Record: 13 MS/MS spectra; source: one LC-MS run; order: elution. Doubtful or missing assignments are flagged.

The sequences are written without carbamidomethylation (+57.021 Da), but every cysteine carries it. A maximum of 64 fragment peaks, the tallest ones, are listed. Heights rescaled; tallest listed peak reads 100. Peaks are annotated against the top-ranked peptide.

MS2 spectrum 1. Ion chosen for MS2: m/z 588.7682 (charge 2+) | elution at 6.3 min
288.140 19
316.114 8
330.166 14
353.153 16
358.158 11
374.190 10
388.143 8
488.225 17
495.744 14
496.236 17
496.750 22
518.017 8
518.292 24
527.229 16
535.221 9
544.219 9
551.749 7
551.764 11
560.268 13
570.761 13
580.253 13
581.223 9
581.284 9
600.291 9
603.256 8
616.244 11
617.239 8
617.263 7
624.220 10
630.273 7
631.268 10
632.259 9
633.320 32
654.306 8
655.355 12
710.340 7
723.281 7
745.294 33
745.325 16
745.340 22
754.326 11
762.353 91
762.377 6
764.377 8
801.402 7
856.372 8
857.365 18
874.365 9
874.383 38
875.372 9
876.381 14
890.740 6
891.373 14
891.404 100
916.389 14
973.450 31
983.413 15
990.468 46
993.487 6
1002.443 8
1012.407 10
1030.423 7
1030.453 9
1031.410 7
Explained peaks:
518.292  y4
633.320  y5
762.353  y6
891.404  y7
990.468  y8
495.744  y8²⁺
560.268  y9²⁺
544.219  b5
916.389  b8
1030.423  b9
745.340  y6-NH3
874.383  y7-NH3
973.450  y8-NH3
551.749  y9-NH3²⁺
1012.407  b9-H2O
580.253  parent-NH3²⁺
358.158  internal EVE
Best candidate: GEVEEDKENK, 99%
Molecular formula: C47H77N13O22 | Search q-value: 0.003

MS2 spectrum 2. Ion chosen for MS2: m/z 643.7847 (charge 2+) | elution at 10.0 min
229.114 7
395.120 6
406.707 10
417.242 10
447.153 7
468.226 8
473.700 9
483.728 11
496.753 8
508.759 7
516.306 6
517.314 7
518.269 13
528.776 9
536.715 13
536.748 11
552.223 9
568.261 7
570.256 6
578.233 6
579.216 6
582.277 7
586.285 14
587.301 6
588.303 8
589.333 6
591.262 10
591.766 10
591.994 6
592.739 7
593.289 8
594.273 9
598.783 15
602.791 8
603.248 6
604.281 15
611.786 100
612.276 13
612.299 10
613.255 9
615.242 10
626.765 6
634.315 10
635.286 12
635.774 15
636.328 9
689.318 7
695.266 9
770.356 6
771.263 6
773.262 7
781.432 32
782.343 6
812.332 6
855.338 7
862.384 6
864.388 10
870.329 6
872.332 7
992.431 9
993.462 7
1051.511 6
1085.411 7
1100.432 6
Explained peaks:
417.242  y3
516.306  y4
781.432  y6
528.776  y8²⁺
586.285  y9²⁺
771.263  b6
870.329  b7
611.786  parent-CH4SO²⁺
635.286  parent-NH3²⁺
Best candidate: DDM[+15.9949]QHQVLER, 90%
Molecular formula: C51H83N17O20S | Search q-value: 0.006

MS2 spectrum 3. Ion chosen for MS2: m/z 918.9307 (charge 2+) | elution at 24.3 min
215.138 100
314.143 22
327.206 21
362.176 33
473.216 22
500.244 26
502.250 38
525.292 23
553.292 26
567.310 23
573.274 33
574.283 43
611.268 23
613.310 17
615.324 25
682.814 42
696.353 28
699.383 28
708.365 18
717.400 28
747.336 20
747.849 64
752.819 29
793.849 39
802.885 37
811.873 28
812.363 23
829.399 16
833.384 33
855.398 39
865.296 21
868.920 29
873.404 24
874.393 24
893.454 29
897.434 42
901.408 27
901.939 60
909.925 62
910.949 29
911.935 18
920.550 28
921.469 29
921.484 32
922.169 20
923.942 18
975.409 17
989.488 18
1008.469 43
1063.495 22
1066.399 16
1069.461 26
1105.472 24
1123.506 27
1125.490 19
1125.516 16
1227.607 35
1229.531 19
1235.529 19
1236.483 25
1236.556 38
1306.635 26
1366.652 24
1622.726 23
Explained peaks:
500.244  y4
1008.469  y8
1123.506  y9
682.814  y11²⁺
747.336  y12²⁺
1622.726  y13
811.873  y13²⁺
215.138  b2
473.216  b4
829.399  b7
1105.472  y9-H2O
696.353  b6-H2O
812.363  b7-NH3
1069.461  b9-H2O
909.925  parent-H2O²⁺
Best candidate: TIEEQLDEEHLESHK, 90%
Molecular formula: C77H121N21O31 | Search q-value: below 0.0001

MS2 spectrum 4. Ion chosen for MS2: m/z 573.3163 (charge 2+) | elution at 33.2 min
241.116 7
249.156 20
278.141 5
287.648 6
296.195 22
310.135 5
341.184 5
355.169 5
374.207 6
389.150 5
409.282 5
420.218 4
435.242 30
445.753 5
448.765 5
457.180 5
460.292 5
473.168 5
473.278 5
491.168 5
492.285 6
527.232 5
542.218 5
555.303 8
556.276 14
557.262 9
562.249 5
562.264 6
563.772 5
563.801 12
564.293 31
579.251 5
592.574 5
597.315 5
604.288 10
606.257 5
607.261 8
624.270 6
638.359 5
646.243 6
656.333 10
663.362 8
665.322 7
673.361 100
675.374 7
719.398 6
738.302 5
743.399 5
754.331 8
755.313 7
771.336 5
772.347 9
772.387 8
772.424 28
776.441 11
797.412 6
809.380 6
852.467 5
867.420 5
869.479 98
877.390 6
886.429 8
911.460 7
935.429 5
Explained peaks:
287.648  y5²⁺
673.361  y6
772.424  y7
869.479  y8
435.242  y8²⁺
374.207  b3
473.278  b4
556.276  y5-H2O
557.262  y5-NH3
656.333  y6-NH3
852.467  y8-NH3
249.156  a2
296.195  internal PVV
Best candidate: LYPVVPTNSR, 90%
Molecular formula: C52H84N14O15 | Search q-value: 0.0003

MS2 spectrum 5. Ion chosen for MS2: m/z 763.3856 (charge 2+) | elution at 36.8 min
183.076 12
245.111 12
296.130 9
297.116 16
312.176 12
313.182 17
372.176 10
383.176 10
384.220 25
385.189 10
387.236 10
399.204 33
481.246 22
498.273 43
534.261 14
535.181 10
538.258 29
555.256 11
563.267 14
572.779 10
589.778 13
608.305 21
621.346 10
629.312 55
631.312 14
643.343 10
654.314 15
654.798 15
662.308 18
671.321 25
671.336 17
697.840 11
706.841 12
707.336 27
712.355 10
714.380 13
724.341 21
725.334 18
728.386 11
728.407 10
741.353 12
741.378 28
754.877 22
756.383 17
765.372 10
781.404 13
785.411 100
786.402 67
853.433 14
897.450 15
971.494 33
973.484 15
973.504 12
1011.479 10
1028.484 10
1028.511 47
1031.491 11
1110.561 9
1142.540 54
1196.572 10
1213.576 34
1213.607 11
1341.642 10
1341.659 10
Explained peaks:
312.176  y2
399.204  y3
629.312  y5
728.386  y6
785.411  y7
971.494  y8
1142.540  y10
1213.576  y11
1341.642  y12
671.321  y12²⁺
706.841  y13²⁺
313.182  b3
384.220  b4
498.273  b5
741.378  b7
897.450  b9
1028.511  b10
563.267  y10-NH3²⁺
662.308  y12-H2O²⁺
697.840  y13-H2O²⁺
481.246  b5-NH3
538.258  b6-NH3
724.341  b7-NH3
1011.479  b10-NH3
1196.572  b12-H2O
754.877  parent-NH3²⁺
Best candidate: LAQANGWGVMVSHR, 99%
Molecular formula: C66H104N22O18S | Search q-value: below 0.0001

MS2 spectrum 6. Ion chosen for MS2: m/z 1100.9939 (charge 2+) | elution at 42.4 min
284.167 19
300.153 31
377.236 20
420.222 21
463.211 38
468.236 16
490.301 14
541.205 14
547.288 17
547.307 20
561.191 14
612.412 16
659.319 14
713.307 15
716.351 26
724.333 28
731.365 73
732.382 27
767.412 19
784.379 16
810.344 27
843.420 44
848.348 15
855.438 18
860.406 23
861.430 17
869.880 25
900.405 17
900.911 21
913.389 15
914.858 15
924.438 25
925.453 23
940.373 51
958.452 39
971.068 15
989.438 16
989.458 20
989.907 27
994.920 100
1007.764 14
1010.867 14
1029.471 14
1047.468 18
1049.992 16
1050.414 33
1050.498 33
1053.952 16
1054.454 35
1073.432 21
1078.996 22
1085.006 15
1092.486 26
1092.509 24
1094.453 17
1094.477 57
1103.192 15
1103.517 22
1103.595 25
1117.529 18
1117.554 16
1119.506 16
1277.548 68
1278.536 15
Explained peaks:
731.365  y6
860.406  y7
989.458  y8
1117.529  y9
1277.548  y10
869.880  y14²⁺
913.389  y15²⁺
994.920  y16²⁺
724.333  b6
924.438  b8
810.344  y13-H2O²⁺
1092.486  parent-NH3²⁺
Best candidate: LVYSTCSLCQEENEDVVR, 99%
Molecular formula: C90H145N25O35S2 | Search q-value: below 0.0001

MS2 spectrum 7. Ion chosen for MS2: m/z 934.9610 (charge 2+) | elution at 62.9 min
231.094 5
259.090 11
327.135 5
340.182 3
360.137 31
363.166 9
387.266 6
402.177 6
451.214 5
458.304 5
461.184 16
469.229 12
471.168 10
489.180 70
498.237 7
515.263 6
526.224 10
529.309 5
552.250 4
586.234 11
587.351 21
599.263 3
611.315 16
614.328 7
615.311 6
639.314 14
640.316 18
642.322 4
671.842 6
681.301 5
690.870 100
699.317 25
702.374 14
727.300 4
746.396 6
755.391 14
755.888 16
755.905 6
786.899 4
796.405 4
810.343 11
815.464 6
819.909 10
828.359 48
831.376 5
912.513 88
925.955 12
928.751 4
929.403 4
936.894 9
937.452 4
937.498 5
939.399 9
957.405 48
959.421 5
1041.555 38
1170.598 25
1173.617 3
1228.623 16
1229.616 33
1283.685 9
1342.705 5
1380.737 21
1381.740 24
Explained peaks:
387.266  y3
458.304  y4
587.351  y5
702.374  y6
815.464  y7
912.513  y8
1041.555  y9
1170.598  y10
1283.685  y11
1380.737  y12
690.870  y12²⁺
755.391  y13²⁺
819.909  y14²⁺
231.094  b2
360.137  b3
489.180  b4
586.234  b5
699.317  b6
828.359  b7
957.405  b8
746.396  y13-H2O²⁺
471.168  b4-H2O
681.301  b6-H2O
810.343  b7-H2O
939.399  b8-H2O
461.184  a4
929.403  a8
925.955  parent-H2O²⁺
259.090  internal EE
469.229  internal EEPL
755.888  y13²⁺ 13C
1381.740  y12 13C
Best candidate: TEEEPLEEPLDEALVR, 99%
Molecular formula: C80H129N19O32 | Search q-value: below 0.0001

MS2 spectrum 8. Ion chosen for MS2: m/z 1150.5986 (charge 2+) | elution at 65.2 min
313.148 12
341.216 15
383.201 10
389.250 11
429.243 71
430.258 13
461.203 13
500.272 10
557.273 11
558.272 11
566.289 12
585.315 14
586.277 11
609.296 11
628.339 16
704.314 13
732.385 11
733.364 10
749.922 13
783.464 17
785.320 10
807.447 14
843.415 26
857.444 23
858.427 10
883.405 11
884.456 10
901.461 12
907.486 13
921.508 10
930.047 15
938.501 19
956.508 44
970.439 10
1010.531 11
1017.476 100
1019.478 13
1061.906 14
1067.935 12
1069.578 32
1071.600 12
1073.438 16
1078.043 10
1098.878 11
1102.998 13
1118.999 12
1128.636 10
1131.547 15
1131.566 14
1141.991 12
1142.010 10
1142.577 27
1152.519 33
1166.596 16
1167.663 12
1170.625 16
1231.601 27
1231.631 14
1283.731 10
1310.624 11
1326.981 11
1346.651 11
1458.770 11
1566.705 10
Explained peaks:
429.243  y4
500.272  y5
628.339  y6
857.444  y8
1017.476  y9
1231.601  y11
843.415  b8
956.508  b9
1069.578  b10
1170.625  b11
1283.731  b12
557.273  y10-NH3²⁺
938.501  b9-H2O
Best candidate: AVTESINQLITLCTQQAPGQK, 90%
Molecular formula: C97H166N28O34S | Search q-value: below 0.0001

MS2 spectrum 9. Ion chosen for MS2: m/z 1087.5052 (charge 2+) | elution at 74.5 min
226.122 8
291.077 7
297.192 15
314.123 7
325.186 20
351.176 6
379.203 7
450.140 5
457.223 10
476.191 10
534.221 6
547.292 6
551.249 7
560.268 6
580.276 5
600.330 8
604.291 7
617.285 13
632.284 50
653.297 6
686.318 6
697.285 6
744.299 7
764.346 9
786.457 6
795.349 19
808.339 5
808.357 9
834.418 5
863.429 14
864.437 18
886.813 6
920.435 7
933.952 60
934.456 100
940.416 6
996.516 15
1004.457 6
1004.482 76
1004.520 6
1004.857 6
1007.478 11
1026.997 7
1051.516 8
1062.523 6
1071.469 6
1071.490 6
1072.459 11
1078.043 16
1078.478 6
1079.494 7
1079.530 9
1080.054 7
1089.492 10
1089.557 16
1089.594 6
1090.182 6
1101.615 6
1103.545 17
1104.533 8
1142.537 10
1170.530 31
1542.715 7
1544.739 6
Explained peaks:
379.203  y3
551.249  y5
808.357  y7
1004.482  y9
1103.545  y10
1542.715  y13
933.952  y17²⁺
476.191  b4
632.284  b6
795.349  b7
1071.469  b9
1170.530  b10
534.221  y5-NH3
604.291  a6
1142.537  a10
1078.478  parent-H2O²⁺
325.186  internal PAGV
934.456  y17²⁺ 13C
Best candidate: FCPAGVYEFVPVEQGDGFR, 99%
Molecular formula: C100H140N24O29S | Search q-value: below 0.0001

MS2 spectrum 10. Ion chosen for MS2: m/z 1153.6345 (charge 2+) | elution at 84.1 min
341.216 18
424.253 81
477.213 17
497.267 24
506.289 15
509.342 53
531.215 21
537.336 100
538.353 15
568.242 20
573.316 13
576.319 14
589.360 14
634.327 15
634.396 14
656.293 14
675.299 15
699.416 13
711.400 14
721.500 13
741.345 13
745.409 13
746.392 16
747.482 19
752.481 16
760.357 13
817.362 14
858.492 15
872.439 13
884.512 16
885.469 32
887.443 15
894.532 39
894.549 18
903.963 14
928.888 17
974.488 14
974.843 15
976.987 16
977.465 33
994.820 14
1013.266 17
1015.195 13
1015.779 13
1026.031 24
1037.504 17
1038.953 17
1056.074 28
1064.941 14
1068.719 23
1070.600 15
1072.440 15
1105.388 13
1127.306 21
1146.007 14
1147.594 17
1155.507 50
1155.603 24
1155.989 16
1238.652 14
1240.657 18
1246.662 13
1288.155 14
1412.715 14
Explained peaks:
573.316  y7
1238.652  y16
1412.715  y18
885.469  y21²⁺
424.253  b5
537.336  b6
634.396  b7
747.482  b8
894.549  b9
509.342  a6
341.216  internal GGLL
Best candidate: PVGGLLPLFSSPAGGVLGGGLGGGGGR, 90%
Molecular formula: C103H168N30O30 | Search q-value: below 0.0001

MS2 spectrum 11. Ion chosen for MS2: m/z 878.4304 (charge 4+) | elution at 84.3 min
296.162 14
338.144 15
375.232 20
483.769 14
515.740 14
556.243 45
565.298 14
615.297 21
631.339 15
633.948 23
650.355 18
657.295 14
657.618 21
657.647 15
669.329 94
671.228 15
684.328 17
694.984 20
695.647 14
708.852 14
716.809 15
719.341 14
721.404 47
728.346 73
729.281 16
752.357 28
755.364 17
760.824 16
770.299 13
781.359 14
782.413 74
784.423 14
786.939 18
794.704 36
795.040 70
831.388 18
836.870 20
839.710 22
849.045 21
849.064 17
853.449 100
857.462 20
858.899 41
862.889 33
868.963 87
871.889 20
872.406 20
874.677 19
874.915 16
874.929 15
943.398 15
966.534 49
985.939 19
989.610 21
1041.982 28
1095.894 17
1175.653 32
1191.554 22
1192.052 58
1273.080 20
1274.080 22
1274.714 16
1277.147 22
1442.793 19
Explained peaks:
556.243  y4
669.329  y5
782.413  y6
853.449  y7
966.534  y8
483.769  y8²⁺
565.298  y9²⁺
631.339  y17³⁺
338.144  b3
515.740  b10²⁺
760.824  b14²⁺
657.295  b19³⁺
1041.982  b20²⁺
694.984  b20³⁺
1191.554  b23²⁺
794.704  b23³⁺
1273.080  b24²⁺
849.064  b24³⁺
868.963  y16-H2O²⁺
795.040  b23³⁺ 13C
1192.052  b23²⁺ 13C
Best candidate: HAELGNHAEAAQCMVHAAALVAEYLALLEDHR, 90%
Molecular formula: C151H236N46O47S2 | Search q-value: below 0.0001

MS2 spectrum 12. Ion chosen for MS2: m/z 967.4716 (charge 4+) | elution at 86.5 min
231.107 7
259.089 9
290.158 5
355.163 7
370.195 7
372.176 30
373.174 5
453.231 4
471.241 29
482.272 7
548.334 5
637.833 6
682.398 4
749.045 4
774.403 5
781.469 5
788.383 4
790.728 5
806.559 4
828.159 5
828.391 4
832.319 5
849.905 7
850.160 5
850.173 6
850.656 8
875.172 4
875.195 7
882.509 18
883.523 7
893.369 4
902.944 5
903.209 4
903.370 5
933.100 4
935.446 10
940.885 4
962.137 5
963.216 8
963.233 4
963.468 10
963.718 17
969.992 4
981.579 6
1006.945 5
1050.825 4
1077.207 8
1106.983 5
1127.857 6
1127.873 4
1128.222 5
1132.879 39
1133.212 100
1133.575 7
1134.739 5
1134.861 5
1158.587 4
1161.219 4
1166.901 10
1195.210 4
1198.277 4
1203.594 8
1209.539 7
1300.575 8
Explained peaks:
682.398  y6
781.469  y7
882.509  y8
981.579  y9
1132.879  y29³⁺
1203.594  y31³⁺
902.944  y31⁴⁺
259.089  b2
372.176  b3
471.241  b4
453.231  b4-H2O
963.216  parent-NH3⁴⁺
963.468  parent-NH3⁴⁺ 13C
963.718  parent-NH3⁴⁺ 13C2
1133.212  y29³⁺ 13C
Best candidate: EELVPAEETEQDKEHTCETLLMCIVTVLSHGLR, 60%; alternatively another sequence or form, 40%

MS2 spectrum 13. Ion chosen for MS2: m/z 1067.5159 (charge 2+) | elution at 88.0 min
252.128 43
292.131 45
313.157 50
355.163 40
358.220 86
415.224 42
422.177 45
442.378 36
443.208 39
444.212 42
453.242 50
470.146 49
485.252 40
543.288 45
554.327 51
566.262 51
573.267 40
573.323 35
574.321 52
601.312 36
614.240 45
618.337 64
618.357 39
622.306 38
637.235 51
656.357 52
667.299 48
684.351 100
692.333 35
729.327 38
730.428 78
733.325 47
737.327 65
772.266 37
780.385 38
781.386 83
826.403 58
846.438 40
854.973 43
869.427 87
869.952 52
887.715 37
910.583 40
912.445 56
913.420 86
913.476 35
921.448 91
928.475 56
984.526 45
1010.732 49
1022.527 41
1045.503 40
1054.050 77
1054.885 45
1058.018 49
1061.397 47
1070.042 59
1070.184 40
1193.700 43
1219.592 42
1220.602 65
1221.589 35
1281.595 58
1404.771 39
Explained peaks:
422.177  y3
622.306  y5
737.327  y6
912.445  y16²⁺
566.262  b5
667.299  b6
780.385  b7
1022.527  b9-H2O
Best candidate: FYSPATIFIDEIDSICSR, 90%
Molecular formula: C96H144N22O31S | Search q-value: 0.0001

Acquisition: Taxonomy: Homo sapiens. Sample details: material: esophagogastric junction tissue. Proteolysis: trypsin. Measured on autoflex.